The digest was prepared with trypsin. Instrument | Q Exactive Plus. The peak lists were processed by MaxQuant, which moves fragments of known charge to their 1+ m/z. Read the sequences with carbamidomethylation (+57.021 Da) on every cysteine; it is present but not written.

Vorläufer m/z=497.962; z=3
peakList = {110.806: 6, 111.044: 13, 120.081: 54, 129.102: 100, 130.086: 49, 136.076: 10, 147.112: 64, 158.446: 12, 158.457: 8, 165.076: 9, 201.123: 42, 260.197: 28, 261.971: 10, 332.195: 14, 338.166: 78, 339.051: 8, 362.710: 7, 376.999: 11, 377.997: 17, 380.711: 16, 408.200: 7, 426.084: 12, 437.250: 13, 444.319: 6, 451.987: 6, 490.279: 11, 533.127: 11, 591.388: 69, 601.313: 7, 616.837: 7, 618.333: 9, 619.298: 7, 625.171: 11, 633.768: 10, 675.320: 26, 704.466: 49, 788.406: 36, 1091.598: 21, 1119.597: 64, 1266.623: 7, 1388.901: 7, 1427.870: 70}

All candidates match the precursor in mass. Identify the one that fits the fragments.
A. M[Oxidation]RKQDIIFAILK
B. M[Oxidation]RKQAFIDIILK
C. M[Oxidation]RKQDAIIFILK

Choose A, M[Oxidation]RKQDIIFAILK. Compare the matched b and y ions: 10 for A, 4 for B and 6 for C.

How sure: very strong
Peak annotations: 129.102 y_1-H2O+; 338.166 b_5++; 591.388 y_5+; 147.112 y_1+; 1119.597 b_9+; 120.081 Imm-F; 704.466 y_6+; 130.086 y_1-NH3+; 788.406 b_6+; 260.197 y_2+; 675.320 b_5+; 1091.598 a_9+; 332.195 int IFA; 616.837 b_10++; 444.319 y_4+